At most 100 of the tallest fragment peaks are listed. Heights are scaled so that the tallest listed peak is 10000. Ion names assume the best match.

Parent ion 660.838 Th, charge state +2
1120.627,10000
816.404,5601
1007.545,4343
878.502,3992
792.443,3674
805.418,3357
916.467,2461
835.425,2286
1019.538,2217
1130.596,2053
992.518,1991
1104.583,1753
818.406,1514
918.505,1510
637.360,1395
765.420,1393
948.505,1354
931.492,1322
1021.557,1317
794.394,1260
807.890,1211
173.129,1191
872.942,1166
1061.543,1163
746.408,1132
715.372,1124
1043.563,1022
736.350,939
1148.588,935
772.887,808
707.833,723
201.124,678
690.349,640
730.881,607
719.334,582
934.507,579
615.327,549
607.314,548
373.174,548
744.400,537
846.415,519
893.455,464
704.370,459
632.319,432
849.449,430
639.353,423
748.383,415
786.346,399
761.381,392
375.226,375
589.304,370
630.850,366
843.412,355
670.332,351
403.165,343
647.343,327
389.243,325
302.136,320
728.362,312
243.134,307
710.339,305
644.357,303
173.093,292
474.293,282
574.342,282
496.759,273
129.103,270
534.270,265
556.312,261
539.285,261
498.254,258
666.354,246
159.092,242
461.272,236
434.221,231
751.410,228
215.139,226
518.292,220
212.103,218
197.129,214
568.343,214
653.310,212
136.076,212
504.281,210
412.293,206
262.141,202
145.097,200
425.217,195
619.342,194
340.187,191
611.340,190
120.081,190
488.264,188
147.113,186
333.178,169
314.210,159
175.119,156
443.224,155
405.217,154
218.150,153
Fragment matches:
mz,ion
159.092,immonium W
175.119,y1
403.165,b3
518.292,y4
704.370,y5
805.418,y6
918.505,y7
1104.583,y8
Plausible peptides: {"SEWITWETLR": 0.90}
Monoisotopic mass: 1319.6510 Da | Bonds covered: 6 of 9 | Taxon: Toxoplasma gondii
Apparently also in the isolation window: TVLELQYVLDK (2+), giving y1 147.113, b2 201.124, y2 262.141, b3 314.210, y3 375.226, y4 474.293, y7 878.502, y8 1007.545, y9 1120.627

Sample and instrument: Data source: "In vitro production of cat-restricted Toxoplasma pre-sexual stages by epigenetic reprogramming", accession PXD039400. The study's record names Homo sapiens and Toxoplasma gondii RH. Conditions of this sample: strain: RH AP2XII-1 mAID / AP2XI-2 mAID; material: infected human foreskin fibroblast cells; genotype: AP2XII-1 and AP2XI-2 conditional double knockdown (auxin-inducible degron); treatment: indole-3-acetic acid (AP2 depletion); time: 48 h; medium: DMEM with 10% fetal bovine serum. Digest: trypsin. The instrument in this experiment was Q Exactive HF.